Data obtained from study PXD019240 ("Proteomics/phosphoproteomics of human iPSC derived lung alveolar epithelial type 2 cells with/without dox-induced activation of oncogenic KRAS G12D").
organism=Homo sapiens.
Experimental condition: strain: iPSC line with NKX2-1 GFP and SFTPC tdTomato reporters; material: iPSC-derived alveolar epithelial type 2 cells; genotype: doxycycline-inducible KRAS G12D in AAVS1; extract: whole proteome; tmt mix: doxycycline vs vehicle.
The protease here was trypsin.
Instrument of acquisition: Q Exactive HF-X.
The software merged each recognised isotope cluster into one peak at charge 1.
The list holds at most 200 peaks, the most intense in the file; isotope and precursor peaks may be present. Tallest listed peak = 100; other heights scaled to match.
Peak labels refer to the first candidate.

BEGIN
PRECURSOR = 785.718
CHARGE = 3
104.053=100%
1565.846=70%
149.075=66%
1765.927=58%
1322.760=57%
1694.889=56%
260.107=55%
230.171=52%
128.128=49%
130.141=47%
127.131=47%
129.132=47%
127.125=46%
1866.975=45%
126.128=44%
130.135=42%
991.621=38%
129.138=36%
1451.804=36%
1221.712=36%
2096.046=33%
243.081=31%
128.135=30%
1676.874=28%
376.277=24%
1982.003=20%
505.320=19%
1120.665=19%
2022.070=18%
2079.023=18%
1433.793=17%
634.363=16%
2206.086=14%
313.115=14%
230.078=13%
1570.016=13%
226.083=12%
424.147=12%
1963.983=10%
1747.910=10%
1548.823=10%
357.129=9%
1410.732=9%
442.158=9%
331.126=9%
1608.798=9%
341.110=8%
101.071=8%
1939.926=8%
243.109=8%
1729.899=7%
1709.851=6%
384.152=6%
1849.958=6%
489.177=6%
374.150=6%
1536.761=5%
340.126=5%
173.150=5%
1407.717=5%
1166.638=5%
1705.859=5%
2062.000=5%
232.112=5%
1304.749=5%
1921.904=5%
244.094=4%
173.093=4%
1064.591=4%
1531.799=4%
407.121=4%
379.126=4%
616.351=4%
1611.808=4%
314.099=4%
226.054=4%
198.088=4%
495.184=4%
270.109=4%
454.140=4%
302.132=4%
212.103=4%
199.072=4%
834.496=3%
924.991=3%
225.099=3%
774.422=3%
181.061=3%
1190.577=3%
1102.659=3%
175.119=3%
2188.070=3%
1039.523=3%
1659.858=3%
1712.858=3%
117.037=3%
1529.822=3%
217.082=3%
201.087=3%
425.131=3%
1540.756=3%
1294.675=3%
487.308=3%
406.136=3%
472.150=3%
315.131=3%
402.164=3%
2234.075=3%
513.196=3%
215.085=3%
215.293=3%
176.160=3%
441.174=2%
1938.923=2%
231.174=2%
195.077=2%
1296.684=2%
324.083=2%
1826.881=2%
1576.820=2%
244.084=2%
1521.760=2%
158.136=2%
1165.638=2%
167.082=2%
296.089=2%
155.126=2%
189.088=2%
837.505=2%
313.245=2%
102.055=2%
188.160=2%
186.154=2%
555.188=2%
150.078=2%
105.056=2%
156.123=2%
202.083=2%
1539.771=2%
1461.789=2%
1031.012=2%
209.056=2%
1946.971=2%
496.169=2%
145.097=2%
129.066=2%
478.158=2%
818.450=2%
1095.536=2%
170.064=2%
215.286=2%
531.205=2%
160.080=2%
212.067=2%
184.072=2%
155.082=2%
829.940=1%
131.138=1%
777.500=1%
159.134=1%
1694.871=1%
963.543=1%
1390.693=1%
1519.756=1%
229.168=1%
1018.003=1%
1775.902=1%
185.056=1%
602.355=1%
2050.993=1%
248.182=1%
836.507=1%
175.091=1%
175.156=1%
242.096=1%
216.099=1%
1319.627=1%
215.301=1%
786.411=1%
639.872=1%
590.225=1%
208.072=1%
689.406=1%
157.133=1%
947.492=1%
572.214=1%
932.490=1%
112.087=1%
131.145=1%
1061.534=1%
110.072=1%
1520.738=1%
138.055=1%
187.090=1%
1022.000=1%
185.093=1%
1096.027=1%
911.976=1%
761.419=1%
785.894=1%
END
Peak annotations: y1 +K(tmt) at 376.277; y2 +E at 505.320; y3 +E at 634.363; y4 +K(tmt) at 991.621; y5 +E at 1120.665; y6 +T at 1221.712; y7 +T at 1322.760; y8 +E at 1451.804; y9 +N at 1565.846; y10 +E at 1694.889; y11 +A at 1765.927; y12 +T at 1866.975; y13 +D at 1982.003; y14 +N at 2096.046; b2 +MQ at 260.107; b3 +N at 374.150; b4 +D at 489.177; b5 +T at 590.225; y2-H2O at 487.308; y3-H2O at 616.351; y5-H2O at 1102.659; y6-H2O++ at 602.355; y7-H2O at 1304.749; y8-H2O at 1433.793; y9-NH3 at 1548.823; y9-H2O++ at 774.422; y10-H2O at 1676.874; y11-H2O at 1747.910; y12-NH3 at 1849.958; y12-H2O++ at 924.991; y13-H2O at 1963.983; y14-NH3 at 2079.023; y14-H2O++ at 1039.523; y15-H2O at 2206.086; b2-H2O at 242.096; b2-NH3 at 243.081; b4-NH3 at 472.150; b5-H2O at 572.214; a2 at 232.112; internal TA-CO at 145.097; internal TA-H2O at 155.082; internal TA at 173.093; internal DT-CO at 189.088; internal DT-H2O at 199.072; internal AE at 201.087; internal ND-CO at 202.083; internal EN-CO at 216.099; internal DT at 217.082; internal EN-H2O at 226.083; internal ND at 230.078; internal QN at 243.109; internal EN at 244.094; internal NDT-H2O at 313.115; internal AEN at 315.131; internal NDT at 331.126; internal NDTA at 402.164; internal TTEK(tmt) at 689.406; immonium Q at 101.071; immonium E at 102.055; immonium M at 104.053; tag ion at 230.171; reporter at 126.128; reporter at 127.125; reporter at 127.131; reporter at 128.128; reporter at 128.135; reporter at 129.132; reporter at 129.138; reporter at 130.135; reporter at 130.141; reporter at 131.138; reporter at 131.145; immonium M M+1 at 105.056; tag ion M+1 at 231.174; b2-NH3 M+1 at 244.084
Leading candidate: MQNDTAENETTEK(tmt)EEK(tmt)
Assignment confidence: 0.99
Next best: none
Modifications: a TMT 6/10/11-plex tag on K13 and a TMT 6/10/11-plex tag on K16; Chemical formula: C90[13C]8H161N23[15N]2O39S; Theoretical neutral mass: 2354.1313 Da; Explained intensity: 76%; Bonds covered: 14 of 15; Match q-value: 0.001; From protein: Caldesmon (CALD1, Q05682); Residues: 137-152; Observed mass: 2354.132 Da; Residues whose order the peaks leave open: M1-Q2